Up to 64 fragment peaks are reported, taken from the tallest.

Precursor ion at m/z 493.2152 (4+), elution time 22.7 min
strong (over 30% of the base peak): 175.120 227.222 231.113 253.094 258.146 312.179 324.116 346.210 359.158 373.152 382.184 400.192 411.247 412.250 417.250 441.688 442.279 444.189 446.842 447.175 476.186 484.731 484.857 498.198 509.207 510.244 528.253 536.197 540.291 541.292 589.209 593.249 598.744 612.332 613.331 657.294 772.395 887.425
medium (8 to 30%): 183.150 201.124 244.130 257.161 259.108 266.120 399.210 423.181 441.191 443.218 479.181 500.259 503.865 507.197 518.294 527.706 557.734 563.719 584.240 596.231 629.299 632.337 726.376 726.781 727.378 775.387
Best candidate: ERNQEQATMPDNTAAQK with a calcium ion in place of two protons (+37.947 Da); the site is not settled - 90%
From protein: Myosin-11a isoform X1 (myh11a, A0A8M9QFE6)
Protein positions: 371-387
Measured neutral mass: 1968.832 Da
Annotation:
- b4, 528.25
- b5, 657.29
- y8(2+), 441.69
- y3, 346.21
- y2-17, 258.15
- y4, 417.25
- y11(2+), 593.25
- b3-18, 382.18
- b3, 400.19
- y9-18(2+), 498.20
- b4-18, 510.24
- internal TAA, 244.13
- y10(2+), 557.73
- y5, 518.29
- y11-18(2+), 584.24
- a5, 629.30
- y6, 632.34
- b12(2+), 726.78
- y9(2+), 507.20
- y2-18, 257.16
- a4, 500.26
- internal RNQ, 399.21

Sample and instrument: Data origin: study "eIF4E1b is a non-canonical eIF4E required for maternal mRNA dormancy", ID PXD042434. This one is from Danio rerio. Digested with trypsin. Fragment ions were generated by HCD.